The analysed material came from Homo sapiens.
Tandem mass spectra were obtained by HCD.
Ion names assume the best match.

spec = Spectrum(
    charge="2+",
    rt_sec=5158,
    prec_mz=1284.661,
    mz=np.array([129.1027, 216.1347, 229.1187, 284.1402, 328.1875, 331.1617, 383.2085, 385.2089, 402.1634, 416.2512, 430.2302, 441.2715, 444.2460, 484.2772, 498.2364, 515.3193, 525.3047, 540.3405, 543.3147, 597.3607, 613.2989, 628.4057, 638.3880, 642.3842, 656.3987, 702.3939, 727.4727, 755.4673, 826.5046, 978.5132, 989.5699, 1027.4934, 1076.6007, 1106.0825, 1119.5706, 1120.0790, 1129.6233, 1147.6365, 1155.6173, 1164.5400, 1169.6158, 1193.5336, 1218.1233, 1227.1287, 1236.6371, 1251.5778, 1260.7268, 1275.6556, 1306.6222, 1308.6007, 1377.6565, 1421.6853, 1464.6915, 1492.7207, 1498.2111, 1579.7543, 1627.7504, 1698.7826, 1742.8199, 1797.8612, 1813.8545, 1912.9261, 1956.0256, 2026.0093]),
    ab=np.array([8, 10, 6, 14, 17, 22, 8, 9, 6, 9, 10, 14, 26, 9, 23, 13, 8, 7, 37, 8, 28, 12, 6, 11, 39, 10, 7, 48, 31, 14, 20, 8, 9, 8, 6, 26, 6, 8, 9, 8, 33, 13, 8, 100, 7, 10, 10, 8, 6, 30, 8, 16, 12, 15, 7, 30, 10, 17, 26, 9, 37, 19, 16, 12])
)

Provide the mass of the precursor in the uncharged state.
Subtract 1.00728 from the m/z and multiply the result by 2: 2567.307 Da.

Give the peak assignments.
216.1347 = b2 | 229.1187 = internal-DI | 284.1402 = internal-PW | 328.1875 = internal-DIV | 331.1617 = b3 | 383.2085 = internal-PWV | 416.2512 = a4 | 441.2715 = internal-DIVL | 444.2460 = b4 | 498.2364 = y4-H2O | 515.3193 = a5 | 525.3047 = b5-H2O | 543.3147 = b5 | 613.2989 = y5 | 628.4057 = a6 | 638.3880 = b6-H2O | 656.3987 = b6 | 727.4727 = a7 | 755.4673 = b7 | 826.5046 = b8 | 978.5132 = b18^2 | 989.5699 = b9 | 1027.4934 = y8 | 1076.6007 = b10 | 1120.0790 = b20^2 | 1129.6233 = b11-H2O | 1147.6365 = b11 | 1164.5400 = y9 | 1169.6158 = b21^2 | 1218.1233 = b22-H2O^2 | 1227.1287 = b22^2 | 1251.5778 = y10 | 1260.7268 = b12 | 1275.6556 = precursor-H2O^2 | 1308.6007 = y11 | 1421.6853 = y12 | 1492.7207 = y13 | 1579.7543 = y14 | 1742.8199 = y15 | 1813.8545 = y16 | 1912.9261 = y17 | 1956.0256 = b18 | 2026.0093 = y18

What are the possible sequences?
SKDIVLVAYSALGSHREEPWVDP
Posterior probability: 0.99

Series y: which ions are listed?
y5, y8, y9, y10, y11, y12, y13, y14, y15, y16, y17 and y18.

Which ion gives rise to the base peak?
The ion b22^2 accounts for m/z 1227.1287: the first 22 residues (SKDIVLVAYSALGSHREEPWVD), charge 2+.

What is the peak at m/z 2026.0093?
m/z: 2026.0093 | Ion: y18 | Description: the last 18 residues (LVAYSALGSHREEPWVDP), charge 1+